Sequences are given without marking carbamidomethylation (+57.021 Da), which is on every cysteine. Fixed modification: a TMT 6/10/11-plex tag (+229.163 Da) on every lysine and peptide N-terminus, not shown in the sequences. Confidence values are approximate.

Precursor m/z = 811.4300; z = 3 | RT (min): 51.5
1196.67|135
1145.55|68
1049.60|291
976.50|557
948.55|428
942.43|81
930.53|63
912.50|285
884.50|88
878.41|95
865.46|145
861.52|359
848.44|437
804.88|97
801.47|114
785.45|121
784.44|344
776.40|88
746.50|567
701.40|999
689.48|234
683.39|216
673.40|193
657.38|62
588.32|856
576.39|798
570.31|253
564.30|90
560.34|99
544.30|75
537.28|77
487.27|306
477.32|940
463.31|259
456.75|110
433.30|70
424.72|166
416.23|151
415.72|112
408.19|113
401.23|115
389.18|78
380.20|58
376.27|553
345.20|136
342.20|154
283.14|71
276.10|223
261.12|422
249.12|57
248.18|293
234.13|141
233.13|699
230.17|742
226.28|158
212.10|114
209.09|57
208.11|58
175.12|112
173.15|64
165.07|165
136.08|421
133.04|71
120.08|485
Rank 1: DAATIM[Oxidation]QPYFTSN[Deamidated]GLVTK (confident)
Mods: oxidation on M6 and deamidation on N13
Calculated mass: 2431.2711 Da
Precursor error: -1.2 ppm
Explained intensity: 77%
Protein match: Cytoplasmic dynein 1 heavy chain 1 (DYNC1H1, Q14204)
Protein positions: 2418-2435
Observed mass: 2431.268 Da
Order not shown by the fragments: P8-Y9
Fragment ions: 701.40 (b5) | 477.32 (y2) | 588.32 (b4) | 576.39 (y3) | 230.17 (cleaved tag) | 233.13 (internal PY-CO) | 746.50 (y5) | 976.50 (b7) | 376.27 (y1) | 120.08 (Imm-F) | 848.44 (b6) | 948.55 (y7) | 261.12 (internal PY) | 136.08 (Imm-Y) | 861.52 (y6) | 784.44 (b6-CH4SO) | 487.27 (b3) | 1049.60 (y8) | 912.50 (b7-CH4SO) | 570.31 (b4-H2O) | 689.48 (y4) | 276.10 (internal M[Oxidation]Q) | 683.39 (b5-H2O) | 673.40 (a5) | 416.23 (b2) | 345.20 (b1) | 1196.67 (y9) | 408.19 (internal PYF) | 389.18 (internal IM[Oxidation]Q) | 249.12 (internal FT)

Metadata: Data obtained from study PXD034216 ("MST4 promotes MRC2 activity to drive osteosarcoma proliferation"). Organism(s): Homo sapiens. Sample details: strain: SaOS-2; material: osteosarcoma cells; tmt mix: MST4 overexpression and empty vector control, three replicates each. The protein sample was treated with trypsin for digestion. Setup: Orbitrap Fusion, HCD.